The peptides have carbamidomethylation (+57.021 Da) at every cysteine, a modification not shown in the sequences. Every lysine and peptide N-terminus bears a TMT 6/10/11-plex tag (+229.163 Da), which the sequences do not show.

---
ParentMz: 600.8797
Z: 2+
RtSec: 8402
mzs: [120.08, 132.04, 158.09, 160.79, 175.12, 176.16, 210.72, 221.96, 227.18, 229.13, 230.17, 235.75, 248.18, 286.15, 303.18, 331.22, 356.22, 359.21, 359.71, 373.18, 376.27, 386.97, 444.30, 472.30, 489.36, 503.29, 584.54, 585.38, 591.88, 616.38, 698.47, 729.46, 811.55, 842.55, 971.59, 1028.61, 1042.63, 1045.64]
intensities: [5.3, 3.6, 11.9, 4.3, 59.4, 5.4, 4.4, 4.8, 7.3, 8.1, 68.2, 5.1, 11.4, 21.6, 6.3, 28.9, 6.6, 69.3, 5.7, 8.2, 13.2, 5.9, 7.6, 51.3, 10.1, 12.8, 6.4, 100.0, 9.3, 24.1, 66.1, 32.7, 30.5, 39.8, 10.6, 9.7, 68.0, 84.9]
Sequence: ELLILSGAR (prob. 99%)
PTMs: only the fixed ones | Share of listed intensity explained: 71% | Measured neutral mass: 1199.745 Da | Specificity: one end was not made by the enzyme
Peak labels: y1-NH3 158.09, y1 175.12, int LL 227.18, y2-NH3 229.13, tag ion 230.17, y3-NH3 286.15, y3 303.18, a1 331.22, b1 359.21, y4-NH3 373.18, a2 444.30, b2 472.30, y5 503.29, b3 585.38, prec-H2O^2 591.88, y6 616.38, b4 698.47, y7 729.46, b5 811.55, y8 842.55

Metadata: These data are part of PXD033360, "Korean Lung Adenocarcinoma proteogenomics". The biological source of the sample is Homo sapiens. Sample conditions: material: lung tissue; clinical group: never-smoker lung adenocarcinoma without EGFR or ALK alteration; extract: tryptic peptides, high-pH reversed-phase fraction, global proteome; fraction: 12. Digestion was done with trypsin. Acquisition: HCD on Q Exactive.